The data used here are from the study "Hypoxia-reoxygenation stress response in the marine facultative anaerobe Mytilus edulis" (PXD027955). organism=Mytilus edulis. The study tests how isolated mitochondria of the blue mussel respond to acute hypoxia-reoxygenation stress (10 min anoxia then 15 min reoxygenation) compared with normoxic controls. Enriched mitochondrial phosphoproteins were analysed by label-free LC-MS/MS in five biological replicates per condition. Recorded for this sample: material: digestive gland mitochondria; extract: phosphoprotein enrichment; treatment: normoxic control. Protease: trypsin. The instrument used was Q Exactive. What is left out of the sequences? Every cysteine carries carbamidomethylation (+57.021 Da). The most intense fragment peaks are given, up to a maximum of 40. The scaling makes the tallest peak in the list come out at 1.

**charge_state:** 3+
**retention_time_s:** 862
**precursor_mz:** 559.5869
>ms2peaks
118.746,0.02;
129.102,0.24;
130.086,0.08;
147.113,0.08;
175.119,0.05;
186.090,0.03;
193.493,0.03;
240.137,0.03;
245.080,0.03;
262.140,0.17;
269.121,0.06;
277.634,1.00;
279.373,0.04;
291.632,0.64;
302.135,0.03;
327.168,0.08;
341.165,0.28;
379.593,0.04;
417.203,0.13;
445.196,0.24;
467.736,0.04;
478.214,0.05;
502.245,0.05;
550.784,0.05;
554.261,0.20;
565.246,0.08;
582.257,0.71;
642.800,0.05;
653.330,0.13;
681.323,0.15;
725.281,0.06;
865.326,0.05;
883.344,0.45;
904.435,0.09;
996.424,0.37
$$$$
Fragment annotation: 147.113 y1 +K, 262.140 y2 +D, 478.214 y4 +TD, 565.246 y5 +S, 725.281 y6 +C, 883.344 y8 +GT, 996.424 y9 +I, 445.196 b4, 582.257 b5 +H, 291.632 b5++, 681.323 b6 +V, 341.165 b6++, 129.102 y1-H2O, 130.086 y1-NH3, 467.736 b9-H2O++, 417.203 a4, 554.261 a5, 653.330 a6
Top hit: RAGCHVIGTCSTDDK
Est. probability: 0.99
Lower-ranked matches: -
Modified residues: only the fixed ones | Elemental formula: C65H109N23O25S2 | Mass error: -1.1 ppm | Explained intensity: 70% | Bond coverage: 9 of 14 | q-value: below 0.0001 | Protein's organism: Mytilus edulis | Neutral mass: 1675.739 Da